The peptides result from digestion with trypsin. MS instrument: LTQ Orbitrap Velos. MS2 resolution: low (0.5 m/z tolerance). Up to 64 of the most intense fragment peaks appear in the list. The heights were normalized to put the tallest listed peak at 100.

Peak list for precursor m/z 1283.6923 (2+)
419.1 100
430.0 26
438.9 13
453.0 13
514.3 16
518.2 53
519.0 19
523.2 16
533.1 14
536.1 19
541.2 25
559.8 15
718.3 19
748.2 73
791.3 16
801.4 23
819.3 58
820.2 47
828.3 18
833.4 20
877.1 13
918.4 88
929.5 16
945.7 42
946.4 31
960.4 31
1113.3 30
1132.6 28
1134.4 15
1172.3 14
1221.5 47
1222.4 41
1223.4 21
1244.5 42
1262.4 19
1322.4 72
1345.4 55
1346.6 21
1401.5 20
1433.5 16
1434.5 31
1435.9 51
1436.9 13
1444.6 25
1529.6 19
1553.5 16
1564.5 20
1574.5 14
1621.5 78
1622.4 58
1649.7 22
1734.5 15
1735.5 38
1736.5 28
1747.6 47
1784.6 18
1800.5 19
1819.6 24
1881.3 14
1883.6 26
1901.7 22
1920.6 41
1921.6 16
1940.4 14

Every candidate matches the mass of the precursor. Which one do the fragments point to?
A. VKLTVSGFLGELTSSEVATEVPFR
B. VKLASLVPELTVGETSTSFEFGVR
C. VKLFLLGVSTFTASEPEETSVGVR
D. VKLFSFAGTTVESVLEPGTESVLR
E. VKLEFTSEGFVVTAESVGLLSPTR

Selected: A, VKLTVSGFLGELTSSEVATEVPFR. A count of matched b and y ions gives 20 for A, 2 for B, 3 for C, 1 for D and 5 for E.

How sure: secure
Explained peaks:
419.1,y3+
518.2,y4+
519.0,y4+ 13C
523.2,b5-H2O+
541.2,b5+
718.3,y13++
748.2,y6+
801.4,y7-H2O+
819.3,y7+
918.4,y8+
945.7,b9+
960.4,b19++
1113.3,b11-H2O+ or y21++
1134.4,y10+
1221.5,y11+
1222.4,y11+ 13C
1244.5,b12+
1322.4,y12+
1345.4,b13+
1435.9,y13+
1436.9,y13+ 13C
1564.5,y14+
1621.5,y15+
1622.4,y15+ 13C
1747.6,b17+